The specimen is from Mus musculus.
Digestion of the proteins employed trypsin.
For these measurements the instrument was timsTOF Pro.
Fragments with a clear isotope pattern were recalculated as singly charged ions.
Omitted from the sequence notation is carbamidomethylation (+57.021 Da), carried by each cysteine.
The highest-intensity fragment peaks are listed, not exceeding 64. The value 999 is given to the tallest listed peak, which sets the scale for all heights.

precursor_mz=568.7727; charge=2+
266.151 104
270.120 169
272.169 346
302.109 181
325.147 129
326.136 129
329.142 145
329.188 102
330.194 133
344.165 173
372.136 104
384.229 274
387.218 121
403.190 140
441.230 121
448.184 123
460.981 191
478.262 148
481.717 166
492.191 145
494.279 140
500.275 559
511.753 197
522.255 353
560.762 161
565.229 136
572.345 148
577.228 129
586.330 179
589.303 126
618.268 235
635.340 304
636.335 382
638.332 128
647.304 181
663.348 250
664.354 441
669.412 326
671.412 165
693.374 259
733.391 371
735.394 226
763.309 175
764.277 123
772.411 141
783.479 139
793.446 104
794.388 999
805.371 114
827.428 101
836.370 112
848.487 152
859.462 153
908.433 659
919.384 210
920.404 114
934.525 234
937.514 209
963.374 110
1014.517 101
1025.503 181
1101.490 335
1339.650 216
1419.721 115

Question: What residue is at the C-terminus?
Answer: Residue: arginine (R).

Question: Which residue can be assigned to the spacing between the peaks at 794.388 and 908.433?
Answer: The residue matching the gap of 114.045 is asparagine (N), residue mass 114.043.

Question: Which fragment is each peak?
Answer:
ion	m/z
y2	272.17
b3-H2O	325.15
b3-NH3	326.14
y5	663.35
y6	794.39
y7	908.43

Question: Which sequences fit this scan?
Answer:
#1 EVNMYEVPR - 0.99

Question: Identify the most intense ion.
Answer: mz=794.388; ion=y6; description=the last 6 residues (MYEVPR), charge 1+

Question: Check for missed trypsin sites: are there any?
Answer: None present.